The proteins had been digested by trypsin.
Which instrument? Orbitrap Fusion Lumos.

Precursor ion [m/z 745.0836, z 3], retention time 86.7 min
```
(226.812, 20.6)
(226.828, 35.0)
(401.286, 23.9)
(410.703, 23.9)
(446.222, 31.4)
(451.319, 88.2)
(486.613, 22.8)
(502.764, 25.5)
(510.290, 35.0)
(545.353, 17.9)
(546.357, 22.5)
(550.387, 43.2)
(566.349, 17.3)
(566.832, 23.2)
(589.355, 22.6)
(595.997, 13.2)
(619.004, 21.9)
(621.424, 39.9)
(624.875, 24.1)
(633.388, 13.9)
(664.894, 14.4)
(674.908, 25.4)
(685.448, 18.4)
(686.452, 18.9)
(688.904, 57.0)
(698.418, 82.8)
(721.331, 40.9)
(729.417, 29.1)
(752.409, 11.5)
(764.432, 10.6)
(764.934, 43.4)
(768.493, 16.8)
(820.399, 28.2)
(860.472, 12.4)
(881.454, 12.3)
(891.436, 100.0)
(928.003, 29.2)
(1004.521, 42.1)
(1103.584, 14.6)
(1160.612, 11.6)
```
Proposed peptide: (+304.21)-EGDDVALVGFGTFAVK(+304.21)
Probability correct: 99%
PTMs: a TMTpro tag on the N-terminus and a TMTpro tag on K16
Theoretical neutral mass: 2232.2287 Da
Precursor mass error: +0.1 ppm
Matched intensity: 43%
Bond coverage: 10 of 15
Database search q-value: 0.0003
Precursor neutral mass: 2232.229 Da
Labelled peaks: 451.32 (y1), 550.39 (y2), 621.42 (y3), 768.49 (y4), 721.33 (b4), 820.40 (b5), 891.44 (b6), 1004.52 (b7), 1103.58 (b8), 1160.61 (b9), 698.42 (y11-H2O²⁺)